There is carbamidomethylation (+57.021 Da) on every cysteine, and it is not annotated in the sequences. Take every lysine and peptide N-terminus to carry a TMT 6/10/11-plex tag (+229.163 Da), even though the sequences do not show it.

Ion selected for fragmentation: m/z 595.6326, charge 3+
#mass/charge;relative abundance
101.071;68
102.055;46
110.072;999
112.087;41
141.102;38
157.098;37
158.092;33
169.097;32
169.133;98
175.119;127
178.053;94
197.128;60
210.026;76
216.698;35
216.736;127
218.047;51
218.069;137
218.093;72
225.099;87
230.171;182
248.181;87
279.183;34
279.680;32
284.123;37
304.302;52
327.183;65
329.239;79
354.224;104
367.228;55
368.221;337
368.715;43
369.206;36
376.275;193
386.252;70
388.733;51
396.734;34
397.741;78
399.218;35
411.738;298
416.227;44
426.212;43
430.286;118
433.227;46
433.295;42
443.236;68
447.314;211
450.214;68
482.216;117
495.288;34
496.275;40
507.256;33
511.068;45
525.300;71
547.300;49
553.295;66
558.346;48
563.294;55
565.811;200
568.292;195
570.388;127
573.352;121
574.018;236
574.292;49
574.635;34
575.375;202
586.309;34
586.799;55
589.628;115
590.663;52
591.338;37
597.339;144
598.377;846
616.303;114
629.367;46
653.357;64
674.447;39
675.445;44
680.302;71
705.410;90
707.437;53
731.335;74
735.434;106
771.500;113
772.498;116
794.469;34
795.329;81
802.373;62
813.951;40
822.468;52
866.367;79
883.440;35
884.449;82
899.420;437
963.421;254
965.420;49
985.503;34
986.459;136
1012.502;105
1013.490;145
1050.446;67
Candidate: VTPAHSPADAEM[Oxidation]GTR
Confidence in the match: near certain
PTMs: oxidation on M12 | Chemical formula: C71[13C]4H122N21[15N]O26S | Monoisotopic mass: 1783.8726 Da | Mass error: +1.9 ppm | Explained intensity: 50% | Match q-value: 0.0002 | Protein's organism: Rattus norvegicus
Ions assigned: 102.055 (imm(E)), 110.072 (imm(H)), 112.087 (imm(R-NH3)), 158.092 (y1-NH3), 175.119 (y1), 230.171 (whole tag), 284.123 (internal PAD), 329.239 (b1), 368.221 (b5 2+), 411.738 (b6 2+), 416.227 (y4-CH4SO), 430.286 (b2), 450.214 (y9-CH4SO 2+), 482.216 (y9 2+), 553.295 (b9 2+), 589.628 (p-H2O 3+), 598.377 (b4), 616.303 (y6-CH4SO), 680.302 (y6), 707.437 (a5), 731.335 (y7-CH4SO), 735.434 (b5), 794.469 (a6), 795.329 (y7), 802.373 (y8-CH4SO), 822.468 (b6), 866.367 (y8), 899.420 (y9-CH4SO), 963.421 (y9), 986.459 (y10-CH4SO), 1050.446 (y10)

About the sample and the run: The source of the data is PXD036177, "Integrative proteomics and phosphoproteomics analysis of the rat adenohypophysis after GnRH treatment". Organism of origin: Rattus norvegicus. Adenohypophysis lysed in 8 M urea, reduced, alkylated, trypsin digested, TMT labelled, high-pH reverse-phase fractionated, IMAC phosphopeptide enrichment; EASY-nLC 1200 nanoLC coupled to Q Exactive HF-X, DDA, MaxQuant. The sample: material: adenohypophysis; multiplexed conditions: negative control and GnRH (gonadorelin) treated. Proteolysis: trypsin. Fragment ions were generated by HCD.